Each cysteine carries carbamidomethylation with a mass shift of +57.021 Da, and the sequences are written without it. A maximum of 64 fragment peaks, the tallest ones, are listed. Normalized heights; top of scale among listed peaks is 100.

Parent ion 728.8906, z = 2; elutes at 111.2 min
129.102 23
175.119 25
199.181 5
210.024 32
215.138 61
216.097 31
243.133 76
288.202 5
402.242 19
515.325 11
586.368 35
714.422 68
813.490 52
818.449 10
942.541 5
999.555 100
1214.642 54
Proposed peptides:
1) IESQGEVQALNIR 99%
Modifications: none
Monoisotopic mass: 1455.7682 Da
Matched intensity: 88%
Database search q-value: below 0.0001
Precursor neutral mass: 1455.767 Da
Residues whose order the peaks leave open: I1-E2, S3-Q4
Fragment assignments:
129.102 23 n/a
175.119 25 y1
199.181 5 n/a
210.024 32 n/a
215.138 61 a2
216.097 31 int SQ
243.133 76 b2
288.202 5 y2
402.242 19 y3
515.325 11 y4
586.368 35 y5
714.422 68 y6
813.490 52 y7
818.449 10 n/a
942.541 5 y8
999.555 100 y9
1214.642 54 y11

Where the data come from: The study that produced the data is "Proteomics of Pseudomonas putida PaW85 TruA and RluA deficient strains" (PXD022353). The sample was prepared from Pseudomonas putida KT2440. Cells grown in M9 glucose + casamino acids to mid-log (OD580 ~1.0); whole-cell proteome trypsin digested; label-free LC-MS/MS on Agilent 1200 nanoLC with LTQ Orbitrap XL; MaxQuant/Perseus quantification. Experimental condition: strain: PaW85 (KT2440 isogenic); material: whole cells; genotype: truA deletion; medium: M9 glucose + casamino acids; time: mid-log phase. Digested with trypsin. The mass spectrometer used for acquisition was LTQ Orbitrap XL.